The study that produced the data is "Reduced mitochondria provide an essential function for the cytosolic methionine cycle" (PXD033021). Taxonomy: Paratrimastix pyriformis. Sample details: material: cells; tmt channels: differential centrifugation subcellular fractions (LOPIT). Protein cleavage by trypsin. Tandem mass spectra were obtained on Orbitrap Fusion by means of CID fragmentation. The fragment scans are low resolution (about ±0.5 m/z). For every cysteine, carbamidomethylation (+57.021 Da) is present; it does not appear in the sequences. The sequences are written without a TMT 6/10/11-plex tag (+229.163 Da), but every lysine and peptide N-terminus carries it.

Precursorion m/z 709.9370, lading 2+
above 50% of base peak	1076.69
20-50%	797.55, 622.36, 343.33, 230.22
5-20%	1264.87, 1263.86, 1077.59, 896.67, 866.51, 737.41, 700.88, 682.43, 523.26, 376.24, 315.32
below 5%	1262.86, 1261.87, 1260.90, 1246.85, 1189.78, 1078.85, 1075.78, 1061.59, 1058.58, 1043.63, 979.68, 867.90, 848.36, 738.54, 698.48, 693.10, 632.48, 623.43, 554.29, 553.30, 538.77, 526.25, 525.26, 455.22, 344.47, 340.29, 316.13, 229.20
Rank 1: LPIQ[Deamidated]DVFK (0.99)
Modifications: deamidation on Q4
Chemical formula: C62[13C]8H113N11[15N]2O17
Precursor error: +0.6 ppm
Intensity explained: 79%
Cleavages seen: 7 of 7
Order not shown by the fragments: none
Identified fragments: 315.32 a1 | 343.33 b1 | 376.24 y1 | 523.26 y2 | 538.77 y7^2 | 553.30 b3 | 622.36 y3 | 623.43 y3 M+1 | 682.43 b4 | 700.88 precursor-H2O^2 | 737.41 y4 | 738.54 y4 M+1 | 797.55 b5 | 866.51 y5 | 896.67 b6 | 979.68 y6 | 1043.63 b7 | 1076.69 y7 | 1077.59 y7 M+1